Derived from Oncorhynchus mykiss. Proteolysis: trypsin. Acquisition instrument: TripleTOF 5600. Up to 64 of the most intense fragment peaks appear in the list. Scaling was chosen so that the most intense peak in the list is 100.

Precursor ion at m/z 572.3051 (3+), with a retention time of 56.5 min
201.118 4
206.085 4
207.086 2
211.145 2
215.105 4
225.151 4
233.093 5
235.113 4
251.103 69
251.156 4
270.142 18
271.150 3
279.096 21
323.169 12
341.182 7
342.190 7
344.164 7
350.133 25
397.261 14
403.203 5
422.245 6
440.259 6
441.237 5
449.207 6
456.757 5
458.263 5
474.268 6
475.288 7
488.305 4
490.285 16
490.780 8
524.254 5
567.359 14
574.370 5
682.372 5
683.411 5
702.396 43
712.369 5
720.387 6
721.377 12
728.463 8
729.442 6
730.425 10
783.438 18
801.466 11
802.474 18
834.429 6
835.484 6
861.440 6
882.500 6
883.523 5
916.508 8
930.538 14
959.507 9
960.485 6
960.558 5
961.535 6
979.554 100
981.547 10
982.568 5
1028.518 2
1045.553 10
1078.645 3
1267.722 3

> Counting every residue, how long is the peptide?
16 residues in total.

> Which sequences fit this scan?
DYAVSTVPVTDGLHLK, 0.99

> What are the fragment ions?
397.261: y3; 567.359: y5; 783.438: y7; 882.500: y8; 979.554: y9; 490.285: y9++; 1078.645: y10; 279.096: b2; 350.133: b3; 449.207: b4; 961.535: y9-H2O; 251.103: a2